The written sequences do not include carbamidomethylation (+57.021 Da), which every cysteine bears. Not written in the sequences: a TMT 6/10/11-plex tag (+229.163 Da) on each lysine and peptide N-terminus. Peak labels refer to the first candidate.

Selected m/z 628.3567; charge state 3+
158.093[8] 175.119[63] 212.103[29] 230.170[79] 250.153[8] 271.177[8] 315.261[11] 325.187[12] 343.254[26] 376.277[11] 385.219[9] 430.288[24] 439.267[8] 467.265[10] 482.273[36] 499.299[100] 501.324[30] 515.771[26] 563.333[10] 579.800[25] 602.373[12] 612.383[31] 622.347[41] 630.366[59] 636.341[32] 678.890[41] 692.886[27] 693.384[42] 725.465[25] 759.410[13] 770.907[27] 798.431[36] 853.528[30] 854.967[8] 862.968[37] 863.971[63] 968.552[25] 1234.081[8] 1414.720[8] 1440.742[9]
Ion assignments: 158.093 y1-NH3, 175.119 y1, 212.103 int PN, 230.170 whole tag, 250.153 y4++, 271.177 y2-NH3, 315.261 a1, 325.187 int LPN, 343.254 b1, 385.219 y3-NH3, 430.288 b2, 482.273 y4-NH3, 499.299 y4, 501.324 b3, 515.771 b7++, 579.800 b8++, 602.373 a4, 612.383 y5, 622.347 prec-H2O+++, 630.366 b4, 636.341 b9++, 692.886 b10++, 693.384 b10++ isotope, 725.465 y6, 759.410 b5, 770.907 y13++, 798.431 b12++, 853.528 y7, 854.967 b13++, 968.552 y8
Peptide: LSAEERDQLLPNLR
Certainty: 99%
Elemental formula: C78[13C]4H140N23[15N]O26 | Monoisotopic mass: 1882.0475 Da | Share of listed intensity explained: 82% | Bonds covered: 12 of 13 | Taxon: Homo sapiens | Observed mass: 1882.048 Da | Residues whose order the peaks leave open: P11-N12

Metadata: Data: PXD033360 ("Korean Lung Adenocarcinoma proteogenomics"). The sample was sourced from Homo sapiens. Enzymatic digestion was performed using trypsin. Instrument used: Q Exactive. Fragmentation used: HCD.